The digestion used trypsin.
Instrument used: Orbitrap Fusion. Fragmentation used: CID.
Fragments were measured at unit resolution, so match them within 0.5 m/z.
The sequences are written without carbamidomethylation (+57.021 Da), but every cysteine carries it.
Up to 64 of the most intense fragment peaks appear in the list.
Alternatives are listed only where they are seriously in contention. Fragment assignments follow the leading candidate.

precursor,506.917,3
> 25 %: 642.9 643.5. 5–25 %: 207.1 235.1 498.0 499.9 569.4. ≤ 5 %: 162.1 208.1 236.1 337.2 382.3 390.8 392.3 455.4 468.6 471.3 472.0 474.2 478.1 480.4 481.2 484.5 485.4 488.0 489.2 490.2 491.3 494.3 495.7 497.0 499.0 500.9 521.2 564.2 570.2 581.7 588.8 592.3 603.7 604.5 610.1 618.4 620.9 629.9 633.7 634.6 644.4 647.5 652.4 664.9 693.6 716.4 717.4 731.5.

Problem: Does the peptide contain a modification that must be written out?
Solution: No.

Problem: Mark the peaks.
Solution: 207.1 = a2, 235.1 = b2, 392.3 = y4, 478.1 = y12+++, 499.9 = b8++, 569.4 = y10++, 642.9 = y11++, 643.5 = b11++, 716.4 = y12++

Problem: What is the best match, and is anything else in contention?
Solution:
  SFFDLEKMESASK, 99%

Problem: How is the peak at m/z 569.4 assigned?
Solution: Ion: y10++. m/z: 569.4. Corresponds to the last 10 residues (DLEKMESASK), charge 2+.

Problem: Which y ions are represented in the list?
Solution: y4, y10, y11 and y12.

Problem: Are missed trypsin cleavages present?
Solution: Uncut after K7; total 1.

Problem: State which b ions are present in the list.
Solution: b2, b8 and b11.